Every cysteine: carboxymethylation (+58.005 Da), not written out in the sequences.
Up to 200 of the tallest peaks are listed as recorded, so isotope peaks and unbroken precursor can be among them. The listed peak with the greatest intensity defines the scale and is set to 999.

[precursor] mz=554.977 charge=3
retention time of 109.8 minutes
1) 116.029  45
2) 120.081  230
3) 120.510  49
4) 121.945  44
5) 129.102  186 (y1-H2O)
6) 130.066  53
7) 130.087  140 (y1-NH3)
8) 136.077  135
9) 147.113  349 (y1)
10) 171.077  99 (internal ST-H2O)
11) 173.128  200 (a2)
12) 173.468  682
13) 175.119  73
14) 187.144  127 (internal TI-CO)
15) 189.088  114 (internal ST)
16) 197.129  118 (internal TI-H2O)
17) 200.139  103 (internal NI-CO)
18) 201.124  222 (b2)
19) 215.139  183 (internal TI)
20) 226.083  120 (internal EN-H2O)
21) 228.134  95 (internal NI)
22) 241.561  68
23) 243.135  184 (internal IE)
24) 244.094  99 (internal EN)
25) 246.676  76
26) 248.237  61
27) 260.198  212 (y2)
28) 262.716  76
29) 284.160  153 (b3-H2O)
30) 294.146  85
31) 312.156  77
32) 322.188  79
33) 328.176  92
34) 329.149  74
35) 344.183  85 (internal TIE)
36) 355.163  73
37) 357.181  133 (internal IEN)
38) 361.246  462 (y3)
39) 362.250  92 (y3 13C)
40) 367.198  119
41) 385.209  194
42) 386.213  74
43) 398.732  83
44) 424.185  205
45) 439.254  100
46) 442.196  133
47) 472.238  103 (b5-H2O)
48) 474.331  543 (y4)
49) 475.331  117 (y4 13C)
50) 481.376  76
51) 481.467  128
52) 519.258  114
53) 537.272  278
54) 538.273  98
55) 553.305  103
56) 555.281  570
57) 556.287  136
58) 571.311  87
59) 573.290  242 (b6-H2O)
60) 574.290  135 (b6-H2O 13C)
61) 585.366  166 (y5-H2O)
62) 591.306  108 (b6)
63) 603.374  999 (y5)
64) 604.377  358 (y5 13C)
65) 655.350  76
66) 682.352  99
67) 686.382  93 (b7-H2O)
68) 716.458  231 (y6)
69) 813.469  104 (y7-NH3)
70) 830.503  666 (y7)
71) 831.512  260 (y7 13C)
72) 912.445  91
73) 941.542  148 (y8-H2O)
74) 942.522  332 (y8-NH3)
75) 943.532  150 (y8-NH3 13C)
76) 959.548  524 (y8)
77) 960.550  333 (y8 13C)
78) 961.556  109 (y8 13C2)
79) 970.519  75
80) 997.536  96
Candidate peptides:
* LSTSTTIENIEITIK [99%]
Elemental formula: C72H127N17O27; Backbone bonds with an ion: 10 of 14; Taxon: Homo sapiens; Neutral mass: 1661.909 Da; Stretches of unproven order: L1-S2, T3-T6

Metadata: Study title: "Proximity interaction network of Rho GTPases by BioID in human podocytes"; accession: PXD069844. Sample from Homo sapiens. Protein digestion was performed with trypsin. The instrument was Orbitrap Fusion.